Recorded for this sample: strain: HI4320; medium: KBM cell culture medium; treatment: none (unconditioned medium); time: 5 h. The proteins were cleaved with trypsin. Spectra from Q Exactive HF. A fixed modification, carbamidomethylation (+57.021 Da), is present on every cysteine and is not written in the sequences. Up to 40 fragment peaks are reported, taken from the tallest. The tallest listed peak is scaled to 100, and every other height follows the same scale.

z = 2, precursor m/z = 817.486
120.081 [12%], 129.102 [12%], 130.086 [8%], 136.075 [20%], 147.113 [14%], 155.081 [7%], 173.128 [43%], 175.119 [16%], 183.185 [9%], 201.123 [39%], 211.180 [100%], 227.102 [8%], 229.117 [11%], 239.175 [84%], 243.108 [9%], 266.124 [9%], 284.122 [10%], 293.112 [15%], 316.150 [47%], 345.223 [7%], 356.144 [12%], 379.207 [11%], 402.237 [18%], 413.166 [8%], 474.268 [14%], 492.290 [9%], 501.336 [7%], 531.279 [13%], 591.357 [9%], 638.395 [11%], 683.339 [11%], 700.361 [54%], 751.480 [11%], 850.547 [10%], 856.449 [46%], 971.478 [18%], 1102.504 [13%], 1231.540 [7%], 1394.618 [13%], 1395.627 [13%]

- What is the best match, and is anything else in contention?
  SLDINQLVLHQLIK
Confidence: high, 99%

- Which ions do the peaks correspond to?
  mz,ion
129.102,y1-H2O
130.086,y1-NH3
147.113,y1
173.128,a2
201.123,b2
316.150,b3
379.207,int(LHQ)
492.290,int(LHQL)
501.336,y4
638.395,y5
751.480,y6
850.547,y7

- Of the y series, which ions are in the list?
  y1, y4, y5, y6 and y7.

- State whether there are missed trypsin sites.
  No, none.

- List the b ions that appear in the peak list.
  b2 and b3.